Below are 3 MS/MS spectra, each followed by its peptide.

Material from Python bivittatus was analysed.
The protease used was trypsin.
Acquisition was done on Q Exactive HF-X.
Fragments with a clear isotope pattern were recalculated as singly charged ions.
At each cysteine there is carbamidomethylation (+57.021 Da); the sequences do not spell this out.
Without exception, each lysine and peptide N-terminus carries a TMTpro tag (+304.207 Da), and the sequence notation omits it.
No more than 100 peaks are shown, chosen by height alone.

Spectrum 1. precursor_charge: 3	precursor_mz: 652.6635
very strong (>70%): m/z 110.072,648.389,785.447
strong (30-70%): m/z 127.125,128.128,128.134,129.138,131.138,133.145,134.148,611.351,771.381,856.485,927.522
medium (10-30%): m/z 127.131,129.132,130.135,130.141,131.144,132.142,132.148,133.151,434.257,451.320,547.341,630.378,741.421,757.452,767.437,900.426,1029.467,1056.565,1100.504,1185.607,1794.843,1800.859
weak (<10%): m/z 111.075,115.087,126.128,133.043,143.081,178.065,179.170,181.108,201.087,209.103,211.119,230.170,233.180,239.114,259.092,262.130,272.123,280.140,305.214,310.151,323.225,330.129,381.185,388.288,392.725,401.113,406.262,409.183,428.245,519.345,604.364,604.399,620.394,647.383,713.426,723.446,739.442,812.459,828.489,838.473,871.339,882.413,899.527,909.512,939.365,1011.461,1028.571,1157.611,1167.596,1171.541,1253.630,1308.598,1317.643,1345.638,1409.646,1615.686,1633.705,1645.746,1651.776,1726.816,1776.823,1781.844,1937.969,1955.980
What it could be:
  ELTHAAEECCK | very strong
Precursor mass error: -2.6 ppm
Explained intensity: 91%
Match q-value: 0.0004
From protein: Serum albumin-like (LOC103061417, A0A9F2RDU7)
Ion assignments: 110.072 [imm. H]; 111.075 [imm. H M+1]; 115.087 [int(AA-CO)]; 126.128 [reporter]; 127.125 [reporter]; 127.131 [reporter]; 128.128 [reporter]; 128.134 [reporter]; 129.132 [reporter]; 129.138 [reporter]; 130.135 [reporter]; 130.141 [reporter]; 131.138 [reporter]; 131.144 [reporter]; 132.142 [reporter]; 132.148 [reporter]; 133.043 [imm. C(cam)]; 133.145 [reporter]; 133.151 [reporter]; 134.148 [reporter]; 143.081 [int(AA)]; 181.108 [int(HA-CO)]; 201.087 [int(AE)]; 209.103 [int(HA)]; 211.119 [int(TH-CO)]; 239.114 [int(TH)]; 259.092 [int(EE)]; 272.123 [int(AAE)]; 280.140 [int(HAA)]; 305.214 [tag ion]; 310.151 [int(THA)]; 330.129 [int(AEE)]; 381.185 [int(THAA)]; 406.262 [a1]; 409.183 [int(HAAE)]; 434.257 [b1]; 451.320 [y1]; 519.345 [a2]; 547.341 [b2]; 611.351 [y2]; 620.394 [a3]; 630.378 [b3-H2O]; 648.389 [b3]; 757.452 [a4]; 767.437 [b4-H2O]; 771.381 [y3]; 785.447 [b4]; 828.489 [a5]; 838.473 [b5-H2O]; 856.485 [b5]; 882.413 [y4-H2O]; 899.527 [a6]; 900.426 [y4]; 909.512 [b6-H2O]; 927.522 [b6]; 1011.461 [y5-H2O]; 1028.571 [a7]; 1029.467 [y5]; 1056.565 [b7]; 1100.504 [y6]; 1157.611 [a8]; 1167.596 [b8-H2O]; 1171.541 [y7]; 1185.607 [b8]; 1308.598 [y8]; 1317.643 [a9]; 1345.638 [b9]; 1409.646 [y9]; 1955.980 [p]

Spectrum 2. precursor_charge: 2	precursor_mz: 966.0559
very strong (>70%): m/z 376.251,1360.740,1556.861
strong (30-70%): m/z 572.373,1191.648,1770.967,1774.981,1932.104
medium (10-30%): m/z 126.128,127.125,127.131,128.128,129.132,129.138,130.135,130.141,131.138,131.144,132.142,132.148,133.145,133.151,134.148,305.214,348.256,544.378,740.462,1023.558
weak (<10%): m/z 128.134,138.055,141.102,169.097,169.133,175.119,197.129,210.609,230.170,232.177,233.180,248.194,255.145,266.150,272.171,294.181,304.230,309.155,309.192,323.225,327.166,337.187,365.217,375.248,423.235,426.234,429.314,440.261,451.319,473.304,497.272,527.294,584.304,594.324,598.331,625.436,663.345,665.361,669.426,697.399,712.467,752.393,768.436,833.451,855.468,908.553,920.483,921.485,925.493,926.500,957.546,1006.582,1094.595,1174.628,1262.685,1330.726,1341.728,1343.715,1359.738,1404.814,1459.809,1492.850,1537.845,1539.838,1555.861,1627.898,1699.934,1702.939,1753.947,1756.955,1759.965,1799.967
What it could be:
  APVPAPAPASAVASPAPR | very strong
Precursor mass error: +0.6 ppm
Explained intensity: 62%
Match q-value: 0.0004
From protein: Coiled-coil-helix-coiled-coil-helix domain-containing protein 2 (CHCHD2, A0A9F2QXB9)
Ion assignments: 126.128 [reporter]; 127.125 [reporter]; 127.131 [reporter]; 128.128 [reporter]; 128.134 [reporter]; 129.132 [reporter]; 129.138 [reporter]; 130.135 [reporter]; 130.141 [reporter]; 131.138 [reporter]; 131.144 [reporter]; 132.142 [reporter]; 132.148 [reporter]; 133.145 [reporter]; 133.151 [reporter]; 134.148 [reporter]; 141.102 [int(PA-CO)]; 169.097 [int(PA)]; 169.133 [int(PV-CO)]; 175.119 [y1]; 197.129 [int(PV)]; 255.145 [y2-NH3]; 266.150 [int(PAP)]; 272.171 [y2]; 294.181 [int(PVP)]; 305.214 [tag ion]; 327.166 [int(APAS)]; 337.187 [int(PAPA)]; 348.256 [a1]; 365.217 [int(PVPA)]; 376.251 [b1]; 423.235 [y4-NH3]; 426.234 [int(PASAV)]; 440.261 [y4]; 473.304 [b2]; 497.272 [int(PASAVA)]; 527.294 [y5]; 544.378 [a3]; 572.373 [b3]; 598.331 [y6]; 669.426 [b4]; 697.399 [y7]; 712.467 [a5]; 740.462 [b5]; 768.436 [y8]; 855.468 [y9]; 908.553 [b7]; 926.500 [y10]; 957.546 [p-NH3^2]; 1023.558 [y11]; 1094.595 [y12]; 1174.628 [y13-NH3]; 1191.648 [y13]; 1262.685 [y14]; 1341.728 [y15-H2O]; 1359.738 [y15]; 1404.814 [b13]; 1537.845 [y17-H2O]; 1555.861 [y17]

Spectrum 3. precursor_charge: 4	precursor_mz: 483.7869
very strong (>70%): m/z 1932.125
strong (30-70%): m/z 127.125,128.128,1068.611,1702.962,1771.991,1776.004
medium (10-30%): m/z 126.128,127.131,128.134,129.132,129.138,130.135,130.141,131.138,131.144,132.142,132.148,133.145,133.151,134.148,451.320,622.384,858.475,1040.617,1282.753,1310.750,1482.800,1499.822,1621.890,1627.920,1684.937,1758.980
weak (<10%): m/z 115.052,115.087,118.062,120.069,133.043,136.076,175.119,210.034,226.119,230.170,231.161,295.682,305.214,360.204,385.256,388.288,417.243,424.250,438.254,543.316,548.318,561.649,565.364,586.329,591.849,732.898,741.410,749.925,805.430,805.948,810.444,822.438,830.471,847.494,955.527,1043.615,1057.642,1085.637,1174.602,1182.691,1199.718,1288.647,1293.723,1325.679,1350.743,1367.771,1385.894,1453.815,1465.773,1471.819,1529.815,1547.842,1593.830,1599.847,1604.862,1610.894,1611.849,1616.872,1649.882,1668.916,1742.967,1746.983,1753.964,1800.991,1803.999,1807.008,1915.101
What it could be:
  REERPLPQGNK | very strong
Precursor mass error: -0.7 ppm
Explained intensity: 58%
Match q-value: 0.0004
From protein: Transforming growth factor beta receptor type 3 isoform X1 (TGFBR3, A0A9F2KWS4)
Ion assignments: 126.128 [reporter]; 127.125 [reporter]; 127.131 [reporter]; 128.128 [reporter]; 128.134 [reporter]; 129.132 [reporter]; 129.138 [reporter]; 130.135 [reporter]; 130.141 [reporter]; 131.138 [reporter]; 131.144 [reporter]; 132.142 [reporter]; 132.148 [reporter]; 133.145 [reporter]; 133.151 [reporter]; 134.148 [reporter]; 231.161 [b1^2]; 295.682 [b2^2]; 305.214 [tag ion]; 360.204 [b3^2]; 424.250 [y5^2]; 438.254 [b4^2]; 451.320 [y1]; 565.364 [y2]; 591.849 [b7^2]; 622.384 [y3]; 732.898 [b10-NH3^2]; 741.410 [b10^2]; 830.471 [y5-NH3]; 847.494 [y5]; 858.475 [b4-NH3]; 955.527 [b5-NH3]; 1057.642 [a6]; 1068.611 [b6-NH3]; 1085.637 [b6]; 1182.691 [b7]; 1282.753 [a8]; 1293.723 [b8-NH3]; 1310.750 [b8]; 1350.743 [b9-NH3]; 1367.771 [b9]; 1453.815 [y10-H2O]; 1471.819 [y10]; 1932.125 [p]